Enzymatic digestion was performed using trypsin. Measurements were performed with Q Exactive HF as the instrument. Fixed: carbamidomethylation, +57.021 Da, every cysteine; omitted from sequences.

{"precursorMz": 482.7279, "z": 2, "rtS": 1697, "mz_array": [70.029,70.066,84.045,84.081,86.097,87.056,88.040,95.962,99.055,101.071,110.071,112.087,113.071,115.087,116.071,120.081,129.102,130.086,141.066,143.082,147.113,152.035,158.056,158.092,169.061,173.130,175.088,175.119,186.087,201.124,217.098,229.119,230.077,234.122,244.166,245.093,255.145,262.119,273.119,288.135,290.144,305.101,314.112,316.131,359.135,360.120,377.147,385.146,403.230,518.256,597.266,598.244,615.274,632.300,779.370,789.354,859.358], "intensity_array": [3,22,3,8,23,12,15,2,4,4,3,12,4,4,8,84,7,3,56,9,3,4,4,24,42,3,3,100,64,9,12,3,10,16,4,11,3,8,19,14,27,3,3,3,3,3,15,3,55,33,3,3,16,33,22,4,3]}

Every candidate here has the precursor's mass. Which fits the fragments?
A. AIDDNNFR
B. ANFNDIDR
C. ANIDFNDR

B: ANFNDIDR. The b and y ions that match come to 1 for A, 7 for B and 4 for C.

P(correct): 0.99
What each peak is: y1 +R at 175.119 | y2 +D at 290.144 | y3 +I at 403.230 | y4 +D at 518.256 | y5 +N at 632.300 | y6 +F at 779.370 | b2 +AN at 186.087 | y2-NH3 at 273.119 | y5-NH3 at 615.274 | b2-NH3 at 169.061 | b3-NH3 at 316.131 | a2 at 158.092 | int. DI-CO at 201.124 | int. DI at 229.119 | int. ND at 230.077 | int. NF-CO at 234.122 | int. NF at 262.119 | int. FND at 377.147 | imm. L/I at 86.097 | imm. N at 87.056 | imm. D at 88.040 | imm. R-NH3 at 112.087 | imm. F at 120.081